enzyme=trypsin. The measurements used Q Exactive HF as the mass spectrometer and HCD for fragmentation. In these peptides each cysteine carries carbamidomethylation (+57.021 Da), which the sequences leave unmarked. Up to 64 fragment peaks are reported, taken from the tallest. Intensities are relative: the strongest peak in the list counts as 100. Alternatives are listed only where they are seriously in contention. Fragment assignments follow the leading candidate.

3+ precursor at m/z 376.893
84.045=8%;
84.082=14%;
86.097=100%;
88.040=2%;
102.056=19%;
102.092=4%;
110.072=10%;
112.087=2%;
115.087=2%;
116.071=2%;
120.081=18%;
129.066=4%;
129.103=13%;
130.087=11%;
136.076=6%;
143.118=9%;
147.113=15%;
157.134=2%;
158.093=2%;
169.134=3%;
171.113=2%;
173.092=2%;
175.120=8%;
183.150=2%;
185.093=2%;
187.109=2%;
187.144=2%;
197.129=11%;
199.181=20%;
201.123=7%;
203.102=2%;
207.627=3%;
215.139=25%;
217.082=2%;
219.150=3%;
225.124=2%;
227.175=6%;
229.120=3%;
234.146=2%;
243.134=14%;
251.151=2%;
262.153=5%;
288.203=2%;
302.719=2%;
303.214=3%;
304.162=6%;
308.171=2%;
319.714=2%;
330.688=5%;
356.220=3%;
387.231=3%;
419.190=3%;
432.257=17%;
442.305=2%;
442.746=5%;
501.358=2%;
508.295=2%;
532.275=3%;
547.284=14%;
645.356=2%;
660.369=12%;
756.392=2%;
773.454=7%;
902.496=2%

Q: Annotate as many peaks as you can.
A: [(147.113, "y_1"), (303.214, "y_2"), (432.257, "y_3"), (547.284, "y_4"), (660.369, "y_5"), (330.688, "y_5^2"), (773.454, "y_6"), (387.231, "y_6^2"), (902.496, "y_7"), (508.295, "y_8^2"), (227.175, "b_2"), (356.220, "b_3"), (129.103, "y_1-H2O"), (130.087, "y_1-NH3"), (207.627, "y_3-H2O^2"), (442.746, "y_7-H2O^2"), (199.181, "a_2"), (201.123, "internal ID-CO"), (215.139, "internal LE-CO"), (225.124, "internal LE-H2O"), (229.120, "internal ID"), (243.134, "internal LE"), (84.045, "imm. E-H2O"), (84.082, "imm. K-NH3"), (86.097, "imm. L/I"), (88.040, "imm. D"), (102.056, "imm. E"), (112.087, "imm. R-NH3")]

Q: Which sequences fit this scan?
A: LLEIIDERK
How sure: 0.99

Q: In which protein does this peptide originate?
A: Small Nuclear RNA (snRNA) Associated protein (sna-2, Q94050, Caenorhabditis elegans), residues 267 to 275.

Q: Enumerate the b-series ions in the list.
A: b2 and b3.